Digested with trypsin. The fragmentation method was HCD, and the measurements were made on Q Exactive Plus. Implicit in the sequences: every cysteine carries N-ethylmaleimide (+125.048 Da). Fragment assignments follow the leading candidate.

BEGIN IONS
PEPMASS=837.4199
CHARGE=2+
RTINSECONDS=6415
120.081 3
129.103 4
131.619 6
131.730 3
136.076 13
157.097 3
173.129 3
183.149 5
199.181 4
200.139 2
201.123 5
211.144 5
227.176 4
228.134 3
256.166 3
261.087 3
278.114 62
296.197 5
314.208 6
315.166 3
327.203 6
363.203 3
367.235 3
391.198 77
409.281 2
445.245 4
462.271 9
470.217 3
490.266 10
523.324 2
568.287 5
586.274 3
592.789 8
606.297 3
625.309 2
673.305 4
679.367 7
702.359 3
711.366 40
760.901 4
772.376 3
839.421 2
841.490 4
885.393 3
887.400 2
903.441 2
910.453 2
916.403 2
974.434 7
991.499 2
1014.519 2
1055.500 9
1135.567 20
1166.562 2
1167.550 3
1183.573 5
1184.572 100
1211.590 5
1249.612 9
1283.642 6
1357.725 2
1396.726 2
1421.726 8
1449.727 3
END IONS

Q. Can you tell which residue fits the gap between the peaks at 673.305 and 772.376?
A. Spacing 99.071 -> valine (V), residue mass 99.068.

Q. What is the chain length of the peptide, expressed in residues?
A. The peptide is 15 residues long.

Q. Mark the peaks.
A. 586.274 [y5] | 673.305 [y6 +S] | 772.376 [y7 +V] | 887.400 [y8 +D] | 974.434 [y9 +S] | 1184.572 [y11 +PI] | 592.789 [y11(2+)] | 1283.642 [y12 +V] | 1396.726 [y13 +L] | 278.114 [b2 +YN] | 391.198 [b3 +L] | 490.266 [b4 +V] | 1166.562 [y11-18] | 1167.550 [y11-17] | 261.087 [b2-17] | 363.203 [a3] | 462.271 [a4] | 173.129 [internal IS-28] | 183.149 [internal PI-28] | 200.139 [internal NL-28] | 201.123 [internal IS] | 211.144 [internal PI] | 228.134 [internal NL] | 327.203 [internal NLV] | 136.076 [imm. Y]

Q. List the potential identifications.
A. {"YNLVPISDVSGMENK[Label:13C(6)15N(2)]": 0.99}

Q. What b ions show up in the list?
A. b2, b3 and b4.

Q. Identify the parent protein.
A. Replication protein A 70 kDa DNA-binding subunit (RPA1, Q24492), residues 284 to 298.